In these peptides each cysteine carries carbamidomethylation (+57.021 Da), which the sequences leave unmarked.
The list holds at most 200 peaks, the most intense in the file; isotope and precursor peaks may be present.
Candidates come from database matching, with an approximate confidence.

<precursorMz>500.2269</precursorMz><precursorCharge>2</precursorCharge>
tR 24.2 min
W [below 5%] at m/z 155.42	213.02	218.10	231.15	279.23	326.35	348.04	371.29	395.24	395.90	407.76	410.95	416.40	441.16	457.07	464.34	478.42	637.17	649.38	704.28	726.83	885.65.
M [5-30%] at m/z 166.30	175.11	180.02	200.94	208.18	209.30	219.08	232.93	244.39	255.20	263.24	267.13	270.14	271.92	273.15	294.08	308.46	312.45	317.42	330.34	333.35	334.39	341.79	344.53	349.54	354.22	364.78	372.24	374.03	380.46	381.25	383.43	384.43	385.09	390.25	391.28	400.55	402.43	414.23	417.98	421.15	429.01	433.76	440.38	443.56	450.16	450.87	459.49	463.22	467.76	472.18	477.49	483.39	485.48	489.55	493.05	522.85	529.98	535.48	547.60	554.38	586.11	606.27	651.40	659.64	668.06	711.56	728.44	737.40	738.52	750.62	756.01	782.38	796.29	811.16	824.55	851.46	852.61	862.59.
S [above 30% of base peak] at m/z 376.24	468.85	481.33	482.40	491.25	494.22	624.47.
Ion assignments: 333.35 y3 +DAK | 477.49 y5 +GS | 624.47 y6 +F | 737.40 y7 +L | 852.61 y8 +D | 263.24 b2 +M(ox)D | 376.24 b3 +L | 782.38 b7 | 649.38 b6-H2O | 491.25 prec-H2O^2 | 478.42 y5 iso1
Candidates:
- M(ox)DLFGSDAK (good)
PTMs: oxidation on M1 | Molecular formula: C42H66N10O16S | Precursor error: +1.3 ppm | Bonds covered: 6 of 8 | From protein: Ferritin (ftn, A0A136WFG9) | Species: Anaerotignum neopropionicum

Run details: Species in the dataset: Acetobacterium wieringae and Anaerotignum neopropionicum DSM 3847. Conditions of this sample: strain: Acetobacterium wieringae strain JM + Anaerotignum neopropionicum DSM 3847; material: cell pellet; treatment: carbon monoxide with 20 mM acetate; medium: basal medium with 1 mM formate, 0.1 g/L yeast extract, 20 mM acetate, CO/N2/CO2 (50:30:20) headspace; time: day 15; extract: SDS lysate, in-gel trypsin digest; fraction: gel slice 3. The protease used was trypsin. Instrument and fragmentation method: LTQ Orbitrap, CID. The fragment scans are low resolution (about ±0.5 m/z).